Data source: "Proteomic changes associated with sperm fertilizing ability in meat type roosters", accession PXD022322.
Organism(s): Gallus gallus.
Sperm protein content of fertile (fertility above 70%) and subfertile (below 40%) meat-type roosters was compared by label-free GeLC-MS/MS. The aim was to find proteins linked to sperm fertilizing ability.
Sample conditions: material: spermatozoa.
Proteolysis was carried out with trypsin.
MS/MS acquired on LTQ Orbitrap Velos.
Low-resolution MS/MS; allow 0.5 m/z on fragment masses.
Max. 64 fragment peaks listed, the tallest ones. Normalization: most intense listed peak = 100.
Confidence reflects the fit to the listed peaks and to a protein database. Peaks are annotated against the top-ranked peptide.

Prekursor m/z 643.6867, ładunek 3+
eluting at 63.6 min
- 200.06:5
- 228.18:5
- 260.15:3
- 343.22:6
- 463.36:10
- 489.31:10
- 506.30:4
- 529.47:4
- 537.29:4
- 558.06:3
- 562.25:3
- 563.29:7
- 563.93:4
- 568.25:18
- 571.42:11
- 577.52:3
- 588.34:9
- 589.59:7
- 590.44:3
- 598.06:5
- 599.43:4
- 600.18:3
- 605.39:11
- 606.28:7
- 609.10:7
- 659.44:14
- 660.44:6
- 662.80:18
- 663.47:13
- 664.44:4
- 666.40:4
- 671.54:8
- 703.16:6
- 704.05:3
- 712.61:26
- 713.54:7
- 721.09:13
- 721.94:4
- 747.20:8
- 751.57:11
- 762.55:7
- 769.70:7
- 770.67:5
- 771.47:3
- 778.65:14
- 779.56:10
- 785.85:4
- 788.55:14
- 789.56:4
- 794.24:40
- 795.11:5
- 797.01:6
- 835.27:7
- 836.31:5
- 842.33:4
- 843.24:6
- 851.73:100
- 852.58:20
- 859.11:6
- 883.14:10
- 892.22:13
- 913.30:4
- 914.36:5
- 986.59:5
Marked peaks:
- y2, 260.15
- y4, 489.31
- y5, 588.34
- y6, 659.44
- y7, 788.55
- y8++, 463.36
- y13++, 712.61
- y14++, 794.24
- y15++, 851.73
- y15+++, 568.25
- b2, 228.18
- b3, 343.22
- b4, 506.30
- b5, 605.39
- b12++, 671.54
- b13++, 721.09
- b16++, 892.22
- b16-H2O++, 883.14
- b10++ or y5-NH3, 571.42
- y6 isotope, 660.44
- y7 isotope, 789.56
Sequences that fit:
1) NLDYVAKSIHEAVTKIQ (confident)
Theoretical neutral mass: 1928.0367 Da
Explained intensity: 55%
Taxon: Gallus gallus
Order not fixed by the main ion series: N1-L2, A6-I9, T14-K15